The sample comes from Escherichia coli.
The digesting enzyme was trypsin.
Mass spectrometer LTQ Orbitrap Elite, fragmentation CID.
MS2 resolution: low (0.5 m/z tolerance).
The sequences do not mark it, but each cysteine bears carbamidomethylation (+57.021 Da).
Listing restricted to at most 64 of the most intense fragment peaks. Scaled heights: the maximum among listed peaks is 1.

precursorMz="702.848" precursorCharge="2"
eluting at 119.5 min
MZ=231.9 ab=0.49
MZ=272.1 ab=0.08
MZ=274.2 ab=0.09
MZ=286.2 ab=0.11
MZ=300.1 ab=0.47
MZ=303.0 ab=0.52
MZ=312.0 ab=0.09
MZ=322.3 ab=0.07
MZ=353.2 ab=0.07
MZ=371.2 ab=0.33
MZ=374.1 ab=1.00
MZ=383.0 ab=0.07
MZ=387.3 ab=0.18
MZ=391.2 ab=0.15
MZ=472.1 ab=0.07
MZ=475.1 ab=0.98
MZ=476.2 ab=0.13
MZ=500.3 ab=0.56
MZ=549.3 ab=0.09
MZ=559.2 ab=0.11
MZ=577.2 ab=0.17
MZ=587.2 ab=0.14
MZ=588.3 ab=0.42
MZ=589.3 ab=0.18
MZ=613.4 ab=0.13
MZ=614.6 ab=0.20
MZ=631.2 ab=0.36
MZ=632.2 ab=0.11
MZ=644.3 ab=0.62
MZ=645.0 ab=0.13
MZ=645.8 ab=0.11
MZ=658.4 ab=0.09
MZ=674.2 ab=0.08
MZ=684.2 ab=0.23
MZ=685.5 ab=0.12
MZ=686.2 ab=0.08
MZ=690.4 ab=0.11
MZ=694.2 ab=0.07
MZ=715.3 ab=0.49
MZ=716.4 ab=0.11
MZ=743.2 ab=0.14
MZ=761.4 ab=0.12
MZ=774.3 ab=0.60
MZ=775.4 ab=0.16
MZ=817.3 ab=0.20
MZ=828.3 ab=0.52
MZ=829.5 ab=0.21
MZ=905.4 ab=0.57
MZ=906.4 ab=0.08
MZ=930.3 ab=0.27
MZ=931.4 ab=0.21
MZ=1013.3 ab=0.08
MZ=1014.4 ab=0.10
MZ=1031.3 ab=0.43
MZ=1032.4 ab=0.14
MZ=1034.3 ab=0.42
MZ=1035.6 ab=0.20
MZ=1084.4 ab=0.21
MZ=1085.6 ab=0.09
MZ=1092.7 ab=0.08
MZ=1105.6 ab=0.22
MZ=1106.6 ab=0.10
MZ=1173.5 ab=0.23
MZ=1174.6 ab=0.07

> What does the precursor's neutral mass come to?
1403.681 Da = 2 × (m/z − 1.00728).

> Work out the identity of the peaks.
231.9 y_2
303.0 y_3
374.1 y_4
475.1 y_5
588.3 y_6
774.3 y_8
905.4 y_9
1034.3 y_10
1105.6 y_11
300.1 b_3
371.2 b_4
500.3 b_5
631.2 b_6
817.3 b_8
930.3 b_9
1031.3 b_10
1173.5 b_12
286.2 y_3-NH3
686.2 y_7-NH3
353.2 b_4-H2O
613.4 b_6-H2O
684.2 b_7-H2O
1013.3 b_10-H2O
1084.4 b_11-H2O
272.1 a_3
472.1 a_5
674.2 a_7
476.2 y_5 M+1
589.3 y_6 M+1
632.2 b_6 M+1
775.4 y_8 M+1
906.4 y_9 M+1
1032.4 b_10 M+1
1085.6 b_11-H2O M+1
1106.6 y_11 M+1
1174.6 b_12 M+1

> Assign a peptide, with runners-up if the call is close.
1) DALAEMADITAAGR - 99%

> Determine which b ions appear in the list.
b3, b4, b5, b6, b8, b9, b10 and b12.